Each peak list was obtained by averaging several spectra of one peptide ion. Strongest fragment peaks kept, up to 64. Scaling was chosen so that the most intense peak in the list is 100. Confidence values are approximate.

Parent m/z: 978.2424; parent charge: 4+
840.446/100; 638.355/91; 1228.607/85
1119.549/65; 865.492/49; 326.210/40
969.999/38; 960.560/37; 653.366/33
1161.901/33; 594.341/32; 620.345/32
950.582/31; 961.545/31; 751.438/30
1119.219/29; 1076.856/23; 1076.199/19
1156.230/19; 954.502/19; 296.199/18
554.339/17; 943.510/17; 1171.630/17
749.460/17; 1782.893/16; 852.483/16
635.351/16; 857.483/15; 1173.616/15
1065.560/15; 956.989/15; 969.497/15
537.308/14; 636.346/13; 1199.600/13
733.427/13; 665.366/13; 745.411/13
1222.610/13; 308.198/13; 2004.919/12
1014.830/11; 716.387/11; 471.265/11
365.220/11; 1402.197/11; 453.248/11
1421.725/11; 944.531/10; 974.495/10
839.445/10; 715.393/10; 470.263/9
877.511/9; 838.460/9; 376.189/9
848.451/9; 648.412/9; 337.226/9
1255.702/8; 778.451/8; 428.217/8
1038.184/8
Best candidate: IISLQENAIAAESDRFEDLDHRFHSIIAEATQNR
Conf.: 0.90
Modified residues: none
Elemental formula: C168H265N51O57
Monoisotopic mass: 3908.9405 Da
Order not fixed by the main ion series: A8-D18, L19-D20, H21-R34
Ion assignments:
840.446/100 (y14++); 638.355/91 (?); 1228.607/85 (y32+++)
1119.549/65 (y29+++ isotope); 865.492/49 (?); 326.210/40 (?)
969.999/38 (?); 960.560/37 (?); 653.366/33 (?)
1161.901/33 (y30+++); 594.341/32 (?); 620.345/32 (?)
950.582/31 (?); 961.545/31 (?); 751.438/30 (?)
1119.219/29 (y29+++); 1076.856/23 (?); 1076.199/19 (y28+++)
1156.230/19 (?); 954.502/19 (y16++); 296.199/18 (b3-H2O)
554.339/17 (?); 943.510/17 (?); 1171.630/17 (?)
749.460/17 (?); 1782.893/16 (?); 852.483/16 (?)
635.351/16 (?); 857.483/15 (?); 1173.616/15 (?)
1065.560/15 (?); 956.989/15 (?); 969.497/15 (?)
537.308/14 (?); 636.346/13 (?); 1199.600/13 (y31+++)
733.427/13 (?); 665.366/13 (?); 745.411/13 (?)
1222.610/13 (?); 308.198/13 (?); 2004.919/12 (?)
1014.830/11 (?); 716.387/11 (?); 471.265/11 (?)
365.220/11 (?); 1402.197/11 (?); 453.248/11 (?)
1421.725/11 (?); 944.531/10 (?); 974.495/10 (?)
839.445/10 (?); 715.393/10 (?); 470.263/9 (?)
877.511/9 (?); 838.460/9 (?); 376.189/9 (?)
848.451/9 (?); 648.412/9 (?); 337.226/9 (?)
1255.702/8 (?); 778.451/8 (?); 428.217/8 (int. ENAI)
1038.184/8 (y27+++)

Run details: The analysed material came from Escherichia coli. The method of fragmentation was HCD.